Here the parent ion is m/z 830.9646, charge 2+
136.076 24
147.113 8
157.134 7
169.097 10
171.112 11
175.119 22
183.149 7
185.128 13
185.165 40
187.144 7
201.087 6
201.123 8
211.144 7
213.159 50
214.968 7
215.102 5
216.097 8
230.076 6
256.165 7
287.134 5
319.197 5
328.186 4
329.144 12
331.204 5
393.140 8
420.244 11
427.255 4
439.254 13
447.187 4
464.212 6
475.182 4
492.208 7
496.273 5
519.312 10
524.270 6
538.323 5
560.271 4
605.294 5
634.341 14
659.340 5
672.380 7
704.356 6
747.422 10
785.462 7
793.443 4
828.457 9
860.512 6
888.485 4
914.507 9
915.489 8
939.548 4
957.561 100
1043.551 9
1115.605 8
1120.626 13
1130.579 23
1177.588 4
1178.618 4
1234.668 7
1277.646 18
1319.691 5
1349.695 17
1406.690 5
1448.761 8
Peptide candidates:
* VLVDNYPLIDVTTAK - confident, 99%
Formula: C76H125N17O24
Mass error: +3.8 ppm
Matched intensity: 63%
Bond coverage: 12 of 14
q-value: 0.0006
Observed mass: 1659.915 Da
Order not fixed by the main ion series: V1-L2, T13-A14
Marked peaks:
Y immonium 136.08
y(1) 147.11
int PL-CO 183.15
a(2) 185.17
y(2)-NH3 201.12
int PL 211.14
b(2) 213.16
int VD 215.10
int DN 230.08
y(3) 319.20
int LVD 328.19
int VDN 329.14
int DNY 393.14
y(4) 420.24
b(4) 427.26
int PLID 439.25
int VDNY 492.21
y(5) 519.31
b(5)-NH3 524.27
int PLIDV 538.32
y(6) 634.34
b(6) 704.36
y(7) 747.42
y(8) 860.51
b(8) 914.51
y(9)-H2O 939.55
y(9) 957.56
y(10) 1120.63
y(11) 1234.67
y(12) 1349.70
y(13) 1448.76

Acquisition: Protein cleavage by trypsin. MS used: Q Exactive.